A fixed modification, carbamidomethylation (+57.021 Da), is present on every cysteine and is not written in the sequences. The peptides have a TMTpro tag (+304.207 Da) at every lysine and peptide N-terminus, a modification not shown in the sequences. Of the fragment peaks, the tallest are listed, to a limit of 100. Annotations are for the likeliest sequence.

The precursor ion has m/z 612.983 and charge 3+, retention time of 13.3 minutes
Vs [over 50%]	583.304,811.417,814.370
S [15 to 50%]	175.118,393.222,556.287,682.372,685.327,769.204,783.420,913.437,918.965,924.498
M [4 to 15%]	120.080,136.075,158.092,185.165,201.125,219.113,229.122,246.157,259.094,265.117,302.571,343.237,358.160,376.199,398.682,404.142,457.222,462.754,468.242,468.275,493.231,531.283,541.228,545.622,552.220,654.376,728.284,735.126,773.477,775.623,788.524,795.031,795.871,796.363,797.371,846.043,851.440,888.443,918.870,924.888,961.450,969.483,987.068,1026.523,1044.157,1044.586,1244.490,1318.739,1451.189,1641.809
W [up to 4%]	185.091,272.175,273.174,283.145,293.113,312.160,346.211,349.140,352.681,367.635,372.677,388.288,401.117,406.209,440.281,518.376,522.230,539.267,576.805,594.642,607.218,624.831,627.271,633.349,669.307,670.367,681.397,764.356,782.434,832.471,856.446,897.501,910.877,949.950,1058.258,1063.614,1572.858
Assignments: 175.118: y1 | 246.157: y2 | 393.222: y3 | 556.287: y4 | 685.327: y5 | 814.370: y6 | 913.437: y7 | 457.222: y7^2 | 1026.523: y8 | 468.275: b1 | 583.304: b2 | 682.372: b3 | 811.417: b4 | 924.498: b5 | 158.092: y1-17 | 376.199: y3-17 | 539.267: y4-17 | 796.363: y6-18 | 398.682: y6-18^2 | 440.281: a1 | 654.376: a3 | 783.420: a4 | 918.965: prec^2 | 219.113: int(FA) | 259.094: int(EE) | 265.117: int(EY-28) | 293.113: int(EY) | 358.160: int(VEE) | 120.080: immonium F | 136.075: immonium Y
Sequence: YDVEIVEEYFAR [confident, 99%]
Monoisotopic mass: 1835.9266 Da
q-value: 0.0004
From protein: E3 ubiquitin-protein ligase UBR4 (UBR4, Q5T4S7)
Organism: Homo sapiens
Neutral mass: 1835.927 Da
Residues the ladder does not order: none

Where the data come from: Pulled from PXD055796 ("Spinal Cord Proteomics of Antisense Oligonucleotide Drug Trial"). Organism of origin: Homo sapiens. Experimental condition: run type: fraction series; material: spinal cord tissue; extract: high-pH reversed-phase peptide fraction; fraction: 55. For digestion, trypsin was used. Data were collected with HCD fragmentation on Orbitrap Astral.